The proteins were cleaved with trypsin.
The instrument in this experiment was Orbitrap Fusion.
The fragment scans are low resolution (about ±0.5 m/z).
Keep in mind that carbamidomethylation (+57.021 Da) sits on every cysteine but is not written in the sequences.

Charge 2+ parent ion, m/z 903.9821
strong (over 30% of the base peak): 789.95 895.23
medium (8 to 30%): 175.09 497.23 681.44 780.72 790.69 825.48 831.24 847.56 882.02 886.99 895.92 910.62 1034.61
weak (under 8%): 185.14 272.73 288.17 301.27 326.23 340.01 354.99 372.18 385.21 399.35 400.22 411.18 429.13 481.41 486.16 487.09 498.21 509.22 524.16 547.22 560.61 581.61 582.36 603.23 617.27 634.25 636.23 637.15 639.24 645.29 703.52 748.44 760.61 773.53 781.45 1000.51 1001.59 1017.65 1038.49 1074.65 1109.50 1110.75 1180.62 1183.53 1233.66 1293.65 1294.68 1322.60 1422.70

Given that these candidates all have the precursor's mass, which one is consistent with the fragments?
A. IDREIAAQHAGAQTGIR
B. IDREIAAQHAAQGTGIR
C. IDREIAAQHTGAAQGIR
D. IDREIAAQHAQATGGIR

IDREIAAQHAGAQTGIR, listed as A. Matched b and y ions: 19 for A, 15 for B, 14 for C and 17 for D.

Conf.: confident
Annotated peaks:
175.09 y1
288.17 y2
645.29 y6
773.53 y8
910.62 y9
1038.49 y10
1109.50 y11
1180.62 y12
1293.65 y13
1422.70 y14
789.95 y15++
847.56 y16++
385.21 b3
1034.61 b9
1233.66 b12
497.23 b4-NH3
681.44 b6-NH3
1017.65 b9-NH3
486.16 a4
895.23 prec-H2O++
895.92 prec-NH3++
498.21 b4-NH3 iso1
1294.68 y13 iso1